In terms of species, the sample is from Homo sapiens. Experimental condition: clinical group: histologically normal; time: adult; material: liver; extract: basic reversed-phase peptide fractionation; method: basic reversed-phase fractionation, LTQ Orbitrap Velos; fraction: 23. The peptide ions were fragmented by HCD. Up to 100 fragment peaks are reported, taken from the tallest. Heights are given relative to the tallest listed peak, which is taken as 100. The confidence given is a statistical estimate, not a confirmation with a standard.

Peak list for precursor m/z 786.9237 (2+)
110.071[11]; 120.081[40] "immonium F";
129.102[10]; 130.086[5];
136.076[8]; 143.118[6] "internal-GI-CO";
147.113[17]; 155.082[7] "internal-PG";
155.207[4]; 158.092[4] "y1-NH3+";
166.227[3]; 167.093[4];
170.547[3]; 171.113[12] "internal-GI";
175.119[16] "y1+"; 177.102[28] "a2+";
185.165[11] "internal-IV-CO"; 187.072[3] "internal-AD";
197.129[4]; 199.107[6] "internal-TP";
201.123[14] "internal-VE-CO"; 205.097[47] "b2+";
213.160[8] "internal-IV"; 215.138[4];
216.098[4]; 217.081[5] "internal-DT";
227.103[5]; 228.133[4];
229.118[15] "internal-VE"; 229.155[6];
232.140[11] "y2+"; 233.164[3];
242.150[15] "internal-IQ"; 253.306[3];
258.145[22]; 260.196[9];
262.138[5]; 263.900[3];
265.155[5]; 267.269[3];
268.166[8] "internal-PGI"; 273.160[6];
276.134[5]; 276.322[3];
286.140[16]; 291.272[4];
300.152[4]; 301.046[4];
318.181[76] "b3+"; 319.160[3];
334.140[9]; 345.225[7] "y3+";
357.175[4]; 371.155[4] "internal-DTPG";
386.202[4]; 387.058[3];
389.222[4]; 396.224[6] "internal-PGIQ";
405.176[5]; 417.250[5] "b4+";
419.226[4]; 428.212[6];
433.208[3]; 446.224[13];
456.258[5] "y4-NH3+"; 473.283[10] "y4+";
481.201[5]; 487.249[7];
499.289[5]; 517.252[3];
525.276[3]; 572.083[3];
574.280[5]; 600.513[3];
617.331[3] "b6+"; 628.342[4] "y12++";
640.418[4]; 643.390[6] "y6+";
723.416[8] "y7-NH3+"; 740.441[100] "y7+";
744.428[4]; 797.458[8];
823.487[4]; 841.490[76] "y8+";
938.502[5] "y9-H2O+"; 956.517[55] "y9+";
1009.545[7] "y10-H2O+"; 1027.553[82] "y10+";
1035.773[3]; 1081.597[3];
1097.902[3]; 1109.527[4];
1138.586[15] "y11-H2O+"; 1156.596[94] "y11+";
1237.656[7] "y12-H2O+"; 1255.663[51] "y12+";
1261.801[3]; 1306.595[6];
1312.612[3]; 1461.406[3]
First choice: GFIVEADTPGIQIGR
Certainty: confident, 99%
Modifications: none
Formula: C70H113N19O22
Theoretical neutral mass: 1571.8308 Da
Error: +1.3 ppm
Matched intensity: 73%
Backbone bonds with an ion: 12 of 14
Source protein: Medium-chain specific acyl-CoA dehydrogenase, mitochondrial (ACADM, P11310)
Residues: 221-235
Protein's organism: Homo sapiens
Precursor neutral mass: 1571.833 Da